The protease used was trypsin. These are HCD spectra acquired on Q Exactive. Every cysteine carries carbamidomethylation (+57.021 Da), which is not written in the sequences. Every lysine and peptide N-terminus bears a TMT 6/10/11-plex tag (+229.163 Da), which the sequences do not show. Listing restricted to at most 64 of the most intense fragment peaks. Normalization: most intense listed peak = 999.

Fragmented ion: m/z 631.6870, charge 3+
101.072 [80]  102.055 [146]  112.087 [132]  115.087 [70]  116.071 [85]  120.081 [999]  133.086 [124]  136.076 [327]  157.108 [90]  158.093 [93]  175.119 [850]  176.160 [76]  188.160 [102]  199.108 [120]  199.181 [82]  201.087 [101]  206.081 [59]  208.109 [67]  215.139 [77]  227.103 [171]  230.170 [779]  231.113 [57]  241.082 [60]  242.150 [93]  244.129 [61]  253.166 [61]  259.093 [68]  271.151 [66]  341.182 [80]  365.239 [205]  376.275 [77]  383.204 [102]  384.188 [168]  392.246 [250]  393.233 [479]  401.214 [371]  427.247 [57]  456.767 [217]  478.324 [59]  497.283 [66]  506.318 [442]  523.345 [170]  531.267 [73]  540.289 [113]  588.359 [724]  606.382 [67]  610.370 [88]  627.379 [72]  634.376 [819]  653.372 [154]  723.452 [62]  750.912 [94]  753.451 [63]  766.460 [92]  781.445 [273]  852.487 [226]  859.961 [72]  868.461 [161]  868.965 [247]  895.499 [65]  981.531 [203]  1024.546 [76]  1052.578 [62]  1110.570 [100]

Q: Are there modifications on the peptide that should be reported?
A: No modifications to list.

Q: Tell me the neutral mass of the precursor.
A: Result 1892.039 Da; calc: (m/z − 1.00728) × 3.

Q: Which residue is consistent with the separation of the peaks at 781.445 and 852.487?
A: Gap: 71.042 | Match: alanine (A) | Residue mass: 71.037

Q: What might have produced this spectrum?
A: YLQFAEELIRPER, probability 99%

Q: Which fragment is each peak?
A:
101.072	imm(Q)
102.055	imm(E)
112.087	imm(R-NH3)
120.081	imm(F)
136.076	imm(Y)
157.108	y1-H2O
158.093	y1-NH3
175.119	y1
199.108	PE-CO internal
201.087	AE internal
227.103	PE internal
230.170	intact tag
241.082	EE-H2O internal
242.150	LQ internal
259.093	EE internal
365.239	a1
383.204	y3-H2O
384.188	y3-NH3
392.246	y6++
393.233	b1
401.214	y3
456.767	y7++
478.324	a2
506.318	b2
540.289	y4-NH3
606.382	a3
634.376	b3
653.372	y5-NH3
750.912	y12++
753.451	a4
766.460	y6-NH3
781.445	b4
852.487	b5
895.499	y7-NH3
981.531	b6
1024.546	y8-NH3
1110.570	b7

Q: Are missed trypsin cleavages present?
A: Missed cleavages: none.

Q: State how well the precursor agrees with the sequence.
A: The m/z should be 631.6859 in theory, so the error is +1.7 ppm.